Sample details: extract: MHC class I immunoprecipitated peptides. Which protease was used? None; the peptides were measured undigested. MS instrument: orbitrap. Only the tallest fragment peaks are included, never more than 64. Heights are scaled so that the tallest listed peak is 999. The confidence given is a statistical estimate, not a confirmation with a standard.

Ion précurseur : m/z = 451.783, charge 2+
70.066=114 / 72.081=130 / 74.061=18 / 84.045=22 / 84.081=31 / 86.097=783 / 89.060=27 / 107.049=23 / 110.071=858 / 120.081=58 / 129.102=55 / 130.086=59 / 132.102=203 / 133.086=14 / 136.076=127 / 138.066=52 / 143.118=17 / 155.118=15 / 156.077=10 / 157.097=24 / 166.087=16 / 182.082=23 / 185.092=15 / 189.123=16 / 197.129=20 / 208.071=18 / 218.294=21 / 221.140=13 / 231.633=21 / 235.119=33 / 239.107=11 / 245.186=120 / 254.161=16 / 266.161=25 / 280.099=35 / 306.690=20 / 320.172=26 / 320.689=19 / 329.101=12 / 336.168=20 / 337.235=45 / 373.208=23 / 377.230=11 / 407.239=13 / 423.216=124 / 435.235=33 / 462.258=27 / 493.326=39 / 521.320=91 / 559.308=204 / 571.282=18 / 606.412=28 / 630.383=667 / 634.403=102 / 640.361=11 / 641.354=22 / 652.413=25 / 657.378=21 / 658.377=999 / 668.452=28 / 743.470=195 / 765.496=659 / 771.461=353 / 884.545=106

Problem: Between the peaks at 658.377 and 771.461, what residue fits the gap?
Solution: For a gap of 113.084, the match is leucine or isoleucine (L/I), with residue mass 113.084.

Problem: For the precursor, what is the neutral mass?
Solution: The expression (m/z − 1.00728) × 2 evaluates to 901.551 Da.

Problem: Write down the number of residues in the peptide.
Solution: A total of 8 residues.

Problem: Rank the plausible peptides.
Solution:
* HPRAPVLL (prob. 0.99)

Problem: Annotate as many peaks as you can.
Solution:
imm. P	70.066
imm. V	72.081
imm. L/I	86.097
imm. H	110.071
y1	132.102
internal-PV	197.129
b4++	231.633
b2	235.119
y2	245.186
internal-PR	254.161
b6-H2O++	320.689
b3-H2O	373.208
b7-H2O++	377.230
b4	462.258
internal-PRAPV	521.320
b5	559.308
a6	630.383
internal-PRAPVL	634.403
b6-H2O	640.361
b6-NH3	641.354
b6	658.377
a7	743.470
y7	765.496
b7	771.461

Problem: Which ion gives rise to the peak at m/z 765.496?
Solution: The ion at m/z 765.496 is y7, corresponding to the last 7 residues (PRAPVLL), charge 1+.

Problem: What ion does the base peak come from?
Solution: m/z 658.377 = b6; the first 6 residues (HPRAPV), charge 1+.